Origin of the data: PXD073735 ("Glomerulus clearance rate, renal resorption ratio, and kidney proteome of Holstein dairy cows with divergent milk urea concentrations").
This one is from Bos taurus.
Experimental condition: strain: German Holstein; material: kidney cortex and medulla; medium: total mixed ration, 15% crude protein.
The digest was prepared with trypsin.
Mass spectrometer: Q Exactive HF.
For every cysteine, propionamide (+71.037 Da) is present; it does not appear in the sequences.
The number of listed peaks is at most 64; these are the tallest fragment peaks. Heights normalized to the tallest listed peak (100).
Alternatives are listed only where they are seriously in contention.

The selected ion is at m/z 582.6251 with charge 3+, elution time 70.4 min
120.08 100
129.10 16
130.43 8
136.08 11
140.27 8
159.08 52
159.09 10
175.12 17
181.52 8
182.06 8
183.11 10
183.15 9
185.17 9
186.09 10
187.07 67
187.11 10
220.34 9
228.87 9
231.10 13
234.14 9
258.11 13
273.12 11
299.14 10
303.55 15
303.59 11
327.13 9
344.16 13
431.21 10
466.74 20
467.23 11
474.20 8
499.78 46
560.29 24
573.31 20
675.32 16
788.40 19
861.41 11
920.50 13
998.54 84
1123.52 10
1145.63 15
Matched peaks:
y1: 175.12
y4: 560.29
y5: 675.32
y6: 788.40
y8: 998.54
y8^2: 499.78
y9^2: 573.31
b2: 187.07
b3: 258.11
b4-H2O: 327.13
a2: 159.08
int NA: 186.09
int ASN: 273.12
int AASN: 344.16
Imm-F: 120.08
Possible sequences:
1. DAASNAAFPILDHFTR [99%]
Precursor error: +0.1 ppm
Share of listed intensity explained: 64%
Bond coverage: 8 of 15
Protein: Serine/threonine-protein kinase LMTK2 (LMTK2, A0A3Q1MLK5)
Protein positions: 434-449